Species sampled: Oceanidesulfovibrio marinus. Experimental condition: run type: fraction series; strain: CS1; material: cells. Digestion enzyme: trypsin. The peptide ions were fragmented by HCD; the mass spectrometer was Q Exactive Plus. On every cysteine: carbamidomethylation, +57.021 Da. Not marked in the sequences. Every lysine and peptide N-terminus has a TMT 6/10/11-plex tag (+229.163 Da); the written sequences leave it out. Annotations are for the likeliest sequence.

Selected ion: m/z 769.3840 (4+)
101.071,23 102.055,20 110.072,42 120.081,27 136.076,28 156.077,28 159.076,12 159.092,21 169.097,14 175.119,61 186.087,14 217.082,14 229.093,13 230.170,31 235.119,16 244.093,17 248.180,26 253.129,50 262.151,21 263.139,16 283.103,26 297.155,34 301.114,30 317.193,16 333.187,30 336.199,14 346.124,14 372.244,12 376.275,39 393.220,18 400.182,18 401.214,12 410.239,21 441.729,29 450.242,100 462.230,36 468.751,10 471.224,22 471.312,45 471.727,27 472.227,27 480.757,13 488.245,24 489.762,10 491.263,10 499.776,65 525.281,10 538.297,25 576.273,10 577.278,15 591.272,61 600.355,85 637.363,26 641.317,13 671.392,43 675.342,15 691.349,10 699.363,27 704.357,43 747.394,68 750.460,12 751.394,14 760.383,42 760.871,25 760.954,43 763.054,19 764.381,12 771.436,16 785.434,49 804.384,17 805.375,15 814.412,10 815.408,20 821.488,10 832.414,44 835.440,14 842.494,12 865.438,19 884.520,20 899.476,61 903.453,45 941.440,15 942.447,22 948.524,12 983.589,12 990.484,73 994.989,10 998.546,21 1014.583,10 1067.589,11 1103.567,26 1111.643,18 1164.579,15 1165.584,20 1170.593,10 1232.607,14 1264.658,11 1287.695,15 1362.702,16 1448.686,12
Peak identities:
y1 +R: 175.119
y2 +S: 262.151
y3 +A: 333.187
y4 +Q(+0.98): 462.230
y5 +E: 591.272
y6 +I: 704.357
y7 +Q: 832.414
y8 +A: 903.453
y9 +S: 990.484
y10 +L: 1103.567
y11 +E: 1232.607
y13 +SE: 1448.686
b2 +AA: 372.244
b3 +V: 471.312
b4 +E: 600.355
b5 +A: 671.392
b6 +N: 785.434
b7 +N: 899.476
b8 +V: 998.546
b10 +GD: 1170.593
GDQ internal: 301.114
SEE internal: 346.124
VGDQ internal: 400.182
Q immonium: 101.071
E immonium: 102.055
tag ion: 230.170
Suggested sequence: AAVEANNVGDQVASASEELSAQIEQ(+0.98)ASR
Confidence: 99%
Modifications: deamidation on Q25 | Formula: C123[13C]4H209N36[15N]O51 | Calculated mass: 3073.5003 Da | Precursor mass error: +2.2 ppm | Cleavages seen: 20 of 27 | Precursor neutral mass: 3073.507 Da | Order not fixed by the main ion series: A1-A2, G9-D10, Q11-A15, S16-E17